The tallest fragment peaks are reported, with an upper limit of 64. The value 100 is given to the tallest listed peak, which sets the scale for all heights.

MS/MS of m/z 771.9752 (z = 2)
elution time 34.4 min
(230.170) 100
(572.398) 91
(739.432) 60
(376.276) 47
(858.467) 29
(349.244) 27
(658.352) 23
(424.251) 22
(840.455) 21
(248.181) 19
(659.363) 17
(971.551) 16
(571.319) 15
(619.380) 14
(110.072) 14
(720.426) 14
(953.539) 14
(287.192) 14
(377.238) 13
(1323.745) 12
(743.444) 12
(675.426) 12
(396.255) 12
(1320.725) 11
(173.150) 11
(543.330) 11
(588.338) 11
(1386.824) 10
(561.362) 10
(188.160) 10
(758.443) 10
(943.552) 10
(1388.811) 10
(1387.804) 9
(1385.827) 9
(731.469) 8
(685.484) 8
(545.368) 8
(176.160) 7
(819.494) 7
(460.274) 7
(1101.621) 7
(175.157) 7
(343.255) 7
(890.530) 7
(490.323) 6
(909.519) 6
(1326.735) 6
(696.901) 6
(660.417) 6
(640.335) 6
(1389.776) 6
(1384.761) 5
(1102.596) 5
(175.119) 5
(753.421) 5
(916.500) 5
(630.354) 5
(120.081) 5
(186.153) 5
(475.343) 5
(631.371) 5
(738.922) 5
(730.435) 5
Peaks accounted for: y1+ (376.276), y2+ (475.343), y3+ (572.398), y4+ (685.484), b1+ (287.192), b2+ (424.251), b3+ (571.319), b4+ (658.352), b6+ (858.467), b7+ (971.551), b4-H2O+ (640.335), b5-H2O+ (753.421), b6-H2O+ (840.455), b7-H2O+ (953.539), a2+ (396.255), a3+ (543.330), a4+ (630.354), a7+ (943.552), Imm-H (110.072), Imm-F (120.081), whole tag (230.170)
First choice: [+229.1629]-GHFSISIPVK[+229.1629] (high)
Elemental formula: C67[13C]8H121N15[15N]2O17
Precursor mass error: +1.5 ppm
Explained intensity: 52%
Observed mass: 1541.936 Da
Likely interfering peptide: [+229.1629]-FM[+15.9949]QAVTGWK[+229.1629] [z=2] - y3+ (619.380), y4+ (720.426), y5+ (819.494), y6+ (890.530)

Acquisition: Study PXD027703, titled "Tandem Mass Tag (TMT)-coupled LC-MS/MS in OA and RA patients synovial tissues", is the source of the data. Source species: Homo sapiens. Digest: trypsin. Fragmentation was carried out by HCD, with Q Exactive as the instrument.